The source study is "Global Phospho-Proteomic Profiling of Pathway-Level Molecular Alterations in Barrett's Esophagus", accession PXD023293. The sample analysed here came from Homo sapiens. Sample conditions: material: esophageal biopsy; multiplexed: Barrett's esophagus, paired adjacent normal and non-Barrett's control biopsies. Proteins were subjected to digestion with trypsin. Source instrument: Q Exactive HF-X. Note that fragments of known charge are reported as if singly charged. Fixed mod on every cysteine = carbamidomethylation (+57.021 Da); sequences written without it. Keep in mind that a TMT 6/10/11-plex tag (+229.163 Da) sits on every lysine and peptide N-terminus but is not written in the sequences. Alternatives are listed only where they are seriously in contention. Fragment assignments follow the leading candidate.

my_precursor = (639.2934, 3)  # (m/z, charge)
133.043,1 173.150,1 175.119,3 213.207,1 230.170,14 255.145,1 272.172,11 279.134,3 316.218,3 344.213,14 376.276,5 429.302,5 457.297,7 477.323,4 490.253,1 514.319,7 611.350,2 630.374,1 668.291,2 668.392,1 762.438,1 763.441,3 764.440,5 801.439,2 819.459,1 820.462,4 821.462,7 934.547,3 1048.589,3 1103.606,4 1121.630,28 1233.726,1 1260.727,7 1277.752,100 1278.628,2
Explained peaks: 230.170 = cleaved tag | 272.172 = y2 | 175.119 = y1 | 668.291 = y6-NH3 | 490.253 = b2 | 133.043 = immonium C(cam) | 255.145 = y2-NH3
Putative IDs:
1. EMCNCPPLSNPDPR [60%]